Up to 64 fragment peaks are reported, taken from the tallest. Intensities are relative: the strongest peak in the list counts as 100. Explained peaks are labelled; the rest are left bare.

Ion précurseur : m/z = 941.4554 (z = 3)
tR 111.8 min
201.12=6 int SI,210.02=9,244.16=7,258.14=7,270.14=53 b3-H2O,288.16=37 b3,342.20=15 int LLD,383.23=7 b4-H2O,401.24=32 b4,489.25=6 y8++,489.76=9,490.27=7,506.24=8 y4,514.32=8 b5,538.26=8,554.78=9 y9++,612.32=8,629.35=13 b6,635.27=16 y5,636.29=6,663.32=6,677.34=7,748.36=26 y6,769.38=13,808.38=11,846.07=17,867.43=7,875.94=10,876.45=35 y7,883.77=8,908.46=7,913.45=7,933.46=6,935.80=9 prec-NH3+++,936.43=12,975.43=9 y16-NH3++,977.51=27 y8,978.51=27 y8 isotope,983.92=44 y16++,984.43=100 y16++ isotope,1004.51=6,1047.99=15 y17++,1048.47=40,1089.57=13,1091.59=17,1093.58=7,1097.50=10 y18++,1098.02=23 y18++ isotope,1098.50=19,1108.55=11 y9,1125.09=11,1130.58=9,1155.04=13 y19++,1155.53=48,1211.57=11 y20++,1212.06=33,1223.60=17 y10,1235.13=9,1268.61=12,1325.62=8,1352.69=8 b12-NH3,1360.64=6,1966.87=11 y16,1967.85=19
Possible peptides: {"SSILLDVKPWDDETDMTKLEECVR": "99%"}
Modified residues: none
Elemental formula: C121H196N30O43S2
Calculated monoisotopic mass: 2821.3514 Da
Mass error: -2.5 ppm
Bonds covered: 13 of 23
Observed mass: 2821.344 Da
Stretches of unproven order: S1-I3, P9-T14, E21-R24

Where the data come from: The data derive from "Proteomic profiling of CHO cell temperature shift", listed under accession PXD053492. Biological source: Cricetulus griseus. The digest was prepared with trypsin. Instrument = Orbitrap Eclipse; fragmentation = HCD.